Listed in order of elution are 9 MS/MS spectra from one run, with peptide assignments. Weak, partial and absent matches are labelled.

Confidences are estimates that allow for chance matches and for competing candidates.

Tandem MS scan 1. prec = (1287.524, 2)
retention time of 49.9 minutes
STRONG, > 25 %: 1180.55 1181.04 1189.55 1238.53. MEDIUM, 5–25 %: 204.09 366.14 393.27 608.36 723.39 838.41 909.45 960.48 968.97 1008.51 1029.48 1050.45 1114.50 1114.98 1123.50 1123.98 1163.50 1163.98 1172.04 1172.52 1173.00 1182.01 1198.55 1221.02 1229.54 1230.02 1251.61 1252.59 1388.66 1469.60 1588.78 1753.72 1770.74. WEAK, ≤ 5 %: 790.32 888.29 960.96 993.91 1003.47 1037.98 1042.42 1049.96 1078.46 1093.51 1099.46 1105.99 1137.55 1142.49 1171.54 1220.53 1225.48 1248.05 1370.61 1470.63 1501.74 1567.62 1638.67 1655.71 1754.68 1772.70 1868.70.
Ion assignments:
393.27 y3 +LEK(+4)
608.36 y5 +SQ
723.39 y6 +D
838.41 y7 +D
909.45 y8 +A
1008.51 y9 +V
1137.55 y10 +E
1251.61 y11 +N
1388.66 y12 +H
1501.74 y13 +L
1588.78 y14 +S
968.97 y17^2 +PNH
1003.47 y18-H3PO4^2
888.29 b8-H3PO4
1225.48 b11-H3PO4
1567.62 b14-H3PO4
1638.67 b15-H3PO4
1868.70 b17-H3PO4
1042.42 b19-H3PO4^2
1238.53 p-H3PO4^2
Possible sequences:
#1 S(ph)SESS(ph)PNHSLHNEVADDSQLEK(+4) | more likely than not
#2 SS(ph)ESS(ph)PNHSLHNEVADDSQLEK(+4) | less likely
#3 SSES(ph)S(ph)PNHSLHNEVADDSQLEK(+4) | less likely
#4 S(ph)SES(ph)SPNHSLHNEVADDSQLEK(+4) | less likely
From protein: Kinase D-interacting substrate of 220 kDa (KIDINS220, Q9ULH0) | Location: 1590-1611 | Taxon: Homo sapiens | Measured neutral mass: 2573.033 Da

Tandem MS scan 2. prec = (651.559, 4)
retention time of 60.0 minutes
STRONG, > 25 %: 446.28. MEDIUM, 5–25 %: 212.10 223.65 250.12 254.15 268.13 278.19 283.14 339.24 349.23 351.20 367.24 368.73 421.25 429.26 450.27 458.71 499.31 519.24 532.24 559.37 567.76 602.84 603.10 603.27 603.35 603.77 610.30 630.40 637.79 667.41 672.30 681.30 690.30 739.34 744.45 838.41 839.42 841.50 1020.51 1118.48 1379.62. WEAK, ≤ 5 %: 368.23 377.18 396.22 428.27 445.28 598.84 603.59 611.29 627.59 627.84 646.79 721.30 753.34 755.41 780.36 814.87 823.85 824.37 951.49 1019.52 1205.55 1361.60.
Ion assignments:
349.23 y3 +PAR(+6)
446.28 y4 +P
223.65 y4^2
559.37 y5 +L
630.40 y6 +A
744.45 y7 +N
841.50 y8 +P
421.25 y8^2
428.27 y4-H2O
429.26 y4-NH3
753.34 b8-H3PO4
377.18 b8-H3PO4^2
458.71 b9-H3PO4^2
532.24 b10-H3PO4^2
567.76 b11-H3PO4^2
1205.55 b12-H3PO4
646.79 b13-H3PO4^2
1379.62 b14-H3PO4
212.10 internal-PN
283.14 internal-PNA
396.22 internal-PNAL
Possible sequences:
#1 ASPGHS(ph)PHYFAASSPTSPNALPPAR(+6) | about even
#2 AS(ph)PGHSPHYFAASSPTSPNALPPAR(+6) | about even
From protein: Nuclear pore membrane glycoprotein 210 (NUP210, Q8TEM1) | Location: 1847-1871 | Taxon: Homo sapiens | Measured neutral mass: 2602.207 Da

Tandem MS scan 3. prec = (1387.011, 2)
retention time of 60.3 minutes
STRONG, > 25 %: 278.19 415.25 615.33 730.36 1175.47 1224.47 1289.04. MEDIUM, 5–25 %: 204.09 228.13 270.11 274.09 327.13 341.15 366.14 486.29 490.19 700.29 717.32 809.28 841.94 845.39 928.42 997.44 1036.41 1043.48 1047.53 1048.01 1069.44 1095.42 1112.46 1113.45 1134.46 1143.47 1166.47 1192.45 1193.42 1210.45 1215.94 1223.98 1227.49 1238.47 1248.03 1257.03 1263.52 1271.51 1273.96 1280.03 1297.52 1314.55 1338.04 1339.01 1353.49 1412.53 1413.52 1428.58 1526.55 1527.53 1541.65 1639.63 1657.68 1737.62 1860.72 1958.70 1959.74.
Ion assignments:
278.19 y2 +PR(+6)
415.25 y3 +H
486.29 y4 +A
615.33 y5 +E
730.36 y6 +D
845.39 y7 +D
1737.62 y14
228.13 b2 +IN
717.32 b6
1036.41 b9 +GM(ox)D
1263.52 b11 +LN
928.42 y8-H3PO4
1095.42 y9-H3PO4
1210.45 y10-H3PO4
1526.55 y13-H3PO4
1639.63 y14-H3PO4
1958.70 y17-H3PO4
1224.47 y21-H3PO4^2
700.29 b6-NH3
327.13 internal-NPD
490.19 internal-PDNY
Possible sequences:
#1 INPDNYGM(ox)DLNSDDS(ph)T(ph)DDEAHPR(+6) | almost certain
Elemental formula: C98[13C]6H157N31O52P2S | From protein: Inner centromere protein (INCENP, Q9NQS7) | Location: 817-839 | Taxon: Homo sapiens | Measured neutral mass: 2772.007 Da

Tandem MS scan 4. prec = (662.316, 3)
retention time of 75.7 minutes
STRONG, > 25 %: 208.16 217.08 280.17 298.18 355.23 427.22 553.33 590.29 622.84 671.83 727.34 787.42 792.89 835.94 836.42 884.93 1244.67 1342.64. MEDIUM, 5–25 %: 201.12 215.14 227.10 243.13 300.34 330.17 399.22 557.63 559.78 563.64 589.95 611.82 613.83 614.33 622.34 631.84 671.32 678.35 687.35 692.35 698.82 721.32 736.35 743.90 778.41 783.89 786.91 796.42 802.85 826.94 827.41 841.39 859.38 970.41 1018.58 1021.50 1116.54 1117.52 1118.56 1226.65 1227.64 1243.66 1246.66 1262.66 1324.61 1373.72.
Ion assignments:
208.16 y2 +GK(+4)
355.23 y3 +F
553.33 y5 +PT
1116.54 y9
1342.64 y11 +PE
671.83 y11^2
736.35 y12^2 +E
792.89 y13^2 +L
884.93 y15^2 +PS
590.29 y15^3
217.08 b2 +SE
622.34 y6-H3PO4
1018.58 y9-H3PO4
1244.67 y11-H3PO4
622.84 y11-H3PO4^2
1373.72 y12-H3PO4
687.35 y12-H3PO4^2
727.34 y12-H2O^2
743.90 y13-H3PO4^2
783.89 y13-H2O^2
787.42 y14-H3PO4^2
827.41 y14-H2O^2
835.94 y15-H3PO4^2
201.12 internal-SL
215.14 internal-LE-CO
227.10 internal-EP
243.13 internal-LE
280.17 internal-PSL-H2O
298.18 internal-PSL
330.17 internal-SLE
427.22 internal-EPSL
Possible sequences:
#1 SEPSLEPESFR(+6)S(ph)PTFGK(+4) | highly likely
#2 SEPSLEPES(ph)FR(+6)SPTFGK(+4) | less likely
Elemental formula: C78[13C]6H124[2H]4N21O32P | From protein: Palmitoyltransferase ZDHHC5 (ZDHHC5, Q9C0B5) | Location: 398-414 | Taxon: Homo sapiens | Measured neutral mass: 1983.926 Da

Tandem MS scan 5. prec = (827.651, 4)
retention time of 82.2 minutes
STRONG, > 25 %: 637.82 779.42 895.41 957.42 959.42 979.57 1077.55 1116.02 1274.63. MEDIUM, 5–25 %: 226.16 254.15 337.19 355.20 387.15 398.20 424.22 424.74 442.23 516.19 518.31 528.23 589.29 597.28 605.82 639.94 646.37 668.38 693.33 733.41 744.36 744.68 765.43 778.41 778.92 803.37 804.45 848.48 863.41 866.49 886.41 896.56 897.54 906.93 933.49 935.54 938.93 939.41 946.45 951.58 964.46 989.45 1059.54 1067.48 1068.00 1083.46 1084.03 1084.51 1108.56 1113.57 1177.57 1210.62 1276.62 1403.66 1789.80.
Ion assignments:
518.31 y4
646.37 y5 +Q
733.41 y6 +S
804.45 y7 +A
933.49 y8 +E
1177.57 y10 +PM(ox)
589.29 y10^2
1274.63 y11 +P
637.82 y11^2
1403.66 y12 +E
803.37 y14^2 +SD
1789.80 y16 +PS
895.41 y16^2
597.28 y16^3
938.93 y17^2 +S
989.45 y18^2 +T
1067.48 y20^2 +GV
1116.02 y21^2 +P
744.36 y21^3
863.41 b7
964.46 b8 +T
1077.55 b9 +I
605.82 y11-CH4SO^2
693.33 y12-H2O^2
886.41 y16-H2O^2
906.93 y17-CH4SO^2
1084.03 y21-CH4SO^2
668.38 b6-H3PO4
765.43 b7-H3PO4
866.49 b8-H3PO4
946.45 b8-H2O
979.57 b9-H3PO4
1059.54 b9-H2O
254.15 internal-PGV
355.20 internal-PGVT
387.15 internal-PSSD
442.23 internal-PGVTS
516.19 internal-PSSDE
Possible sequences:
#1 T(ph)PPR(+6)DLPTIPGVTSPSSDEPPM(ox)EASQSHLR(+6) | almost certain
Elemental formula: C124[13C]12H220N39O52PS | From protein: Eukaryotic translation initiation factor 4E-binding protein 1 (EIF4EBP1, Q13541) | Location: 70-99 | Taxon: Homo sapiens | Measured neutral mass: 3306.575 Da

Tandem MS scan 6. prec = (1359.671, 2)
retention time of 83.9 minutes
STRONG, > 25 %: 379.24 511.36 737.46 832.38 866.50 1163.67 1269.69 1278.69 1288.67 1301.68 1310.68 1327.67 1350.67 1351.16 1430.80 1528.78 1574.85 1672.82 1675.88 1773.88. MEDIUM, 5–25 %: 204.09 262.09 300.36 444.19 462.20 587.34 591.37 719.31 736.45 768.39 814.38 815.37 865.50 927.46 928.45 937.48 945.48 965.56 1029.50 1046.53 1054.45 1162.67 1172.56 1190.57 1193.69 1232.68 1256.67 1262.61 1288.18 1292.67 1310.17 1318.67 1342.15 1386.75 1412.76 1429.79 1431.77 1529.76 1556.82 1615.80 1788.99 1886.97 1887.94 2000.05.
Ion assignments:
379.24 y3 +PTR(+6)
511.36 y4 +K(+4)
737.46 y6 +PE
866.50 y7 +E
965.56 y8 +V
1163.67 y10 +PT
1528.78 y13 +PTS(ph)
1615.80 y14 +S
1672.82 y15 +G
1773.88 y16 +T
1886.97 y17 +L
2000.05 y18 +L
262.09 b2 +NM(ox)
462.20 b4 +TV
719.31 b6 +EQ
832.38 b7 +L
945.48 b8 +L
1046.53 b9 +T
1190.57 b11 +GS
1232.68 y11-H3PO4
1430.80 y13-H3PO4
1574.85 y15-H3PO4
1675.88 y16-H3PO4
1788.99 y17-H3PO4
444.19 b4-H2O
768.39 b7-CH4SO
814.38 b7-H2O
815.37 b7-NH3
927.46 b8-H2O
928.45 b8-NH3
1029.50 b9-NH3
1172.56 b11-H2O
1310.68 p-H3PO4^2
1327.67 p-CH4SO^2
1350.67 p-H2O^2
1351.16 p-NH3^2
Possible sequences:
#1 NM(ox)TVEQLLTGSPTS(ph)PTVEPEK(+4)PTR(+6) | almost certain
Elemental formula: C105[13C]6H183[2H]4N30O44PS | From protein: (E3-independent) E2 ubiquitin-conjugating enzyme (UBE2O, Q9C0C9) | Location: 826-849 | Taxon: Homo sapiens | Measured neutral mass: 2717.327 Da

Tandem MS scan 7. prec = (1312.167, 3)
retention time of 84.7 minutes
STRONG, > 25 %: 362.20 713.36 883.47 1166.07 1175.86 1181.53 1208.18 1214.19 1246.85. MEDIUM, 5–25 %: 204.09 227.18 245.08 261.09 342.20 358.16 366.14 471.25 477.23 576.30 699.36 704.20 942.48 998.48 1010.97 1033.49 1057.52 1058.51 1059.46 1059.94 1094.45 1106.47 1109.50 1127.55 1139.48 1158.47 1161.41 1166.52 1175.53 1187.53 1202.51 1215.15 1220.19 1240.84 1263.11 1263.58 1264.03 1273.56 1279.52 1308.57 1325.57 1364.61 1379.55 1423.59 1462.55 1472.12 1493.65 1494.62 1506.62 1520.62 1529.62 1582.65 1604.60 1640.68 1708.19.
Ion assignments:
362.20 y3 +SQK
477.23 y4 +D
576.30 y5 +V
713.36 y6 +H
883.47 y8 +GI
998.48 y9 +D
1127.55 y10 +E
1423.59 y12 +S(ph)E
227.18 b2 +IL
342.20 b3 +D
471.25 b4 +E
699.36 b6 +LD
942.48 b8 +KD
1057.52 b9 +D
1109.50 y10-H2O
1493.65 b13-H2O
1059.46 b18-H3PO4^2
1279.52 p-H3PO4^3
358.16 internal-LDE
Possible sequences:
#1 ILDELDKDDSTHES(ph)LS(ph)QES(ph)ES(ph)EEDGIHVDSQK | less likely
#2 ILDELDKDDS(ph)THES(ph)LSQES(ph)ES(ph)EEDGIHVDSQK | less likely
#3 ILDELDKDDS(ph)THESLS(ph)QES(ph)ES(ph)EEDGIHVDSQK | less likely
#4 ILDELDKDDS(ph)THES(ph)LS(ph)QESES(ph)EEDGIHVDSQK | less likely
Measured neutral mass: 3933.479 Da

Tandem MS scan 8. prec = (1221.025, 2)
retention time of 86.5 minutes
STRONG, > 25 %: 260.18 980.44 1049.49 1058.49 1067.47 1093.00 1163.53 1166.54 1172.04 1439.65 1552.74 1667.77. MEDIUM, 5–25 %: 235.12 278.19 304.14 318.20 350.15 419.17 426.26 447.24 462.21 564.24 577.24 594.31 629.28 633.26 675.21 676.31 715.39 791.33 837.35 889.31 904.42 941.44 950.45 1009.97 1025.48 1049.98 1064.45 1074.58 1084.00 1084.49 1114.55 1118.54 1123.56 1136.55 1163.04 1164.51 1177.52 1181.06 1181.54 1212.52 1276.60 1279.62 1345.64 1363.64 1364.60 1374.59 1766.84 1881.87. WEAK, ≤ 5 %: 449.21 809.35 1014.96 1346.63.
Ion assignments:
318.20 y2 +HR(+6)
447.24 y3 +E
594.31 y4 +F
980.44 y7 +PC(cam)E
1067.47 y8 +S
1166.54 y9 +V
1279.62 y10 +L
1439.65 y11 +C(cam)
1552.74 y12 +L
1667.77 y13 +D
1766.84 y14 +V
1881.87 y15 +D
941.44 y15^2
1009.97 y16^2 +H
1058.49 y17^2 +P
1177.52 y19^2 +AS(ph)
675.21 b6
889.31 b8 +VD
1374.59 b12
1049.49 y17-H2O^2
1049.98 y17-NH3^2
1093.00 y18-H3PO4^2
462.21 b5-H3PO4
577.24 b6-H3PO4
676.31 b7-H3PO4
791.33 b8-H3PO4
904.42 b9-H3PO4
1064.45 b10-H3PO4
1276.60 b12-H3PO4
1363.64 b13-H3PO4
1172.04 p-H3PO4^2
1212.52 p-NH3^2
235.12 internal-PH
350.15 internal-PHD
449.21 internal-PHDV
564.24 internal-PHDVD
Possible sequences:
#1 SAS(ph)PHDVDLC(cam)LVSPC(cam)EFEHR(+6) | highly likely
#2 S(ph)ASPHDVDLC(cam)LVSPC(cam)EFEHR(+6) | less likely
Elemental formula: C93[13C]6H152N29O37PS2 | From protein: Microtubule-associated protein 1S (MAP1S, Q66K74) | Location: 729-748 | Taxon: Homo sapiens | Measured neutral mass: 2440.035 Da

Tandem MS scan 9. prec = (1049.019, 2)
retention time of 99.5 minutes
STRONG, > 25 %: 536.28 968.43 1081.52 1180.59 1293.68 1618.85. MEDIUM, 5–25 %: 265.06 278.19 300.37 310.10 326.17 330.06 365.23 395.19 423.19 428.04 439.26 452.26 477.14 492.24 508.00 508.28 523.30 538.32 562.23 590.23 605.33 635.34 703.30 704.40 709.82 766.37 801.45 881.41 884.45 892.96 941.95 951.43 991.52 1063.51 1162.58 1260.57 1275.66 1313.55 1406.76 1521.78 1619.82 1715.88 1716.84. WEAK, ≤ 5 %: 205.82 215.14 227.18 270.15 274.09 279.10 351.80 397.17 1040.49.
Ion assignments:
278.19 y2 +PR(+6)
365.23 y3 +S
452.26 y4 +S
523.30 y5 +A
881.41 y8 +DNE
968.43 y9 +S
1081.52 y10 +L
1180.59 y11 +V
1293.68 y12 +I
1406.76 y13 +I
1521.78 y14 +D
1618.85 y15 +P
941.95 y17^2 +PS(ph)
215.14 b2 +LT
951.43 y9-NH3
1063.51 y10-H2O
1162.58 y11-H2O
1275.66 y12-H2O
892.96 y17-H3PO4^2
1040.49 p-NH3^2
227.18 internal-II
265.06 internal-PS(ph)
326.17 internal-PDI
439.26 internal-PDII
477.14 internal-PS(ph)PD
538.32 internal-PDIIV
590.23 internal-PS(ph)PDI
703.30 internal-PS(ph)PDII
Possible sequences:
#1 LTPS(ph)PDIIVLSDNEASSPR(+6) | almost certain
Elemental formula: C80[13C]6H144N23O35P | From protein: Transcriptional repressor p66-beta (GATAD2B, Q8WXI9) | Location: 119-137 | Taxon: Homo sapiens | Measured neutral mass: 2096.023 Da

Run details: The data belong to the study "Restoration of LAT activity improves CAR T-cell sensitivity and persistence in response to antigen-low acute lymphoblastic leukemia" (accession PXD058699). The sample derives from Homo sapiens. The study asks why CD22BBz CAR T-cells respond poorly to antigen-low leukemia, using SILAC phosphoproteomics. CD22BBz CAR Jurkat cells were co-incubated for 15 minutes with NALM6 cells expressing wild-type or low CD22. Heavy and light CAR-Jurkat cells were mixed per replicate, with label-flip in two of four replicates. Experimental condition: strain: Jurkat (CD22BBz CAR clone) co-incubated with NALM6; material: cells; time: 15 min co-incubation; extract: phosphopeptides (TiO2 and Fe-NTA enrichment); fraction: high pH fraction 6. Proteins were digested with trypsin. The measurements used Q Exactive HF-X as the mass spectrometer and HCD for fragmentation.